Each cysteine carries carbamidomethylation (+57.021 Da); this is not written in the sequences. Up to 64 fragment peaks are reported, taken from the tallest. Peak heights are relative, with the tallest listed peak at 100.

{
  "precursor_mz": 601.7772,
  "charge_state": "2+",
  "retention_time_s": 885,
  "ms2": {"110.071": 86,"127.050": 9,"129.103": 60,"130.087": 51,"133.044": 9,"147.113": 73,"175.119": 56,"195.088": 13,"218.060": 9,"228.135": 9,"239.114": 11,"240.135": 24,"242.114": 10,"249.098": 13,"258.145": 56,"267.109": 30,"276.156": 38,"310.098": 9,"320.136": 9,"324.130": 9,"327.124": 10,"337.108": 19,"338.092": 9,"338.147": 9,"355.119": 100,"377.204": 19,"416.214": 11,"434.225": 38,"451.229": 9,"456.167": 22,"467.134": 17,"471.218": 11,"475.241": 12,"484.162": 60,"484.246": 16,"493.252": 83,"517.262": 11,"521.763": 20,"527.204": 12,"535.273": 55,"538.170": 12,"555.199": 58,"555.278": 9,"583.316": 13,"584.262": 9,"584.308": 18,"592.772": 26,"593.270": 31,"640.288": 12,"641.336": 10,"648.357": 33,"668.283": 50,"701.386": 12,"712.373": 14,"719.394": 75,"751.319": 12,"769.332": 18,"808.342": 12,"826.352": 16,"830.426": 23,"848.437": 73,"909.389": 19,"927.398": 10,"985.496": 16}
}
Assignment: CGHEALTGTEK
Estimated probability: 99%
Mods: only the fixed ones | Chemical formula: C48H79N15O19S | Calculated mass: 1201.5397 Da | Bonds covered: 10 of 10 | Protein: Myelin proteolipid protein (PLP1, P60201) | Protein positions: 35-45 | Organism: Homo sapiens | Residues whose order the peaks leave open: none
Peaks accounted for:
| m/z | ion |
|---|---|
| 110.071 | imm(H) |
| 129.103 | y1-H2O |
| 130.087 | y1-NH3 |
| 133.044 | a1 |
| 147.113 | y1 |
| 195.088 | int GH |
| 218.060 | b2 |
| 239.114 | int HE-CO |
| 249.098 | int HE-H2O |
| 258.145 | y2-H2O |
| 267.109 | int HE |
| 276.156 | y2 |
| 320.136 | int HEA-H2O |
| 324.130 | int GHE |
| 327.124 | a3 |
| 337.108 | b3-H2O |
| 338.147 | int HEA |
| 355.119 | b3 |
| 377.204 | y3 |
| 416.214 | y4-H2O |
| 434.225 | y4 |
| 451.229 | int HEAL |
| 456.167 | a4 |
| 484.162 | b4 |
| 484.246 | y9-H2O²⁺ |
| 493.252 | y9²⁺ |
| 517.262 | y5-H2O |
| 521.763 | y10²⁺ |
| 527.204 | a5 |
| 535.273 | y5 |
| 555.199 | b5 |
| 592.772 | prec-H2O²⁺ |
| 593.270 | prec-NH3²⁺ |
| 640.288 | a6 |
| 648.357 | y6 |
| 668.283 | b6 |
| 701.386 | y7-H2O |
| 719.394 | y7 |
| 751.319 | b7-H2O |
| 769.332 | b7 |
| 808.342 | b8-H2O |
| 826.352 | b8 |
| 830.426 | y8-H2O |
| 848.437 | y8 |
| 909.389 | b9-H2O |
| 927.398 | b9 |
| 985.496 | y9 |

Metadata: The material is from Homo sapiens. Fragmentation = HCD.